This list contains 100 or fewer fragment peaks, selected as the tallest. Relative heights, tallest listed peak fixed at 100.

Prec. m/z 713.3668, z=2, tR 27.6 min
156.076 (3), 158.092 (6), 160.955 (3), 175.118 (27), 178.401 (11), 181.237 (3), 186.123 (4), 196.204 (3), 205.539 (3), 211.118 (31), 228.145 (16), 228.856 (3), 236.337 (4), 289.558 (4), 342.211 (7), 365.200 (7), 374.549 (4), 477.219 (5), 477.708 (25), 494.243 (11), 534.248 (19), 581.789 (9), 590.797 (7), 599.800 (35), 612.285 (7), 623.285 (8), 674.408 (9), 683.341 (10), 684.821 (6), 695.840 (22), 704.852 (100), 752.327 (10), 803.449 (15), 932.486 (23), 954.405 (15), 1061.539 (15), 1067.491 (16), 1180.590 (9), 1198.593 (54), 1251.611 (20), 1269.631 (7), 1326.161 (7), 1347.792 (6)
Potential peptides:
* ARHEEEMALLAR	99%
Elemental formula: C59H100N20O19S
Calculated monoisotopic mass: 1424.7194 Da
Precursor error: -0.3 ppm
Share of listed intensity explained: 82%
Backbone bonds with an ion: 9 of 11
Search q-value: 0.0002
Measured neutral mass: 1424.719 Da
Peaks accounted for:
158.092: y1-NH3
175.118: y1
211.118: b2-NH3
228.145: b2
342.211: y3-NH3
365.200: b3
477.219: b4-NH3
477.708: b8 2+
494.243: b4
534.248: b9 2+
581.789: b10-H2O 2+
590.797: b10 2+
599.800: y10 2+
623.285: b5
674.408: y6
704.852: parent-NH3 2+
752.327: b6
803.449: y7
932.486: y8
954.405: b8
1061.539: y9
1067.491: b9
1180.590: b10
1198.593: y10
1251.611: b11

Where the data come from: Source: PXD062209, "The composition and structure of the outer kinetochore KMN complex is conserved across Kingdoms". The sample derives from Arabidopsis thaliana. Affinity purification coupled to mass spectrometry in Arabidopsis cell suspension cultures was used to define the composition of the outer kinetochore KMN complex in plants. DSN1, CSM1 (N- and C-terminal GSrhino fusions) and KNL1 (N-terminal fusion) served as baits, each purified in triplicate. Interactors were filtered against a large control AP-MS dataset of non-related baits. Conditions of this sample: material: cell suspension culture; extract: GSrhino affinity purification, on-bead digest. The peptides result from digestion with trypsin. Analysis was carried out on Q Exactive.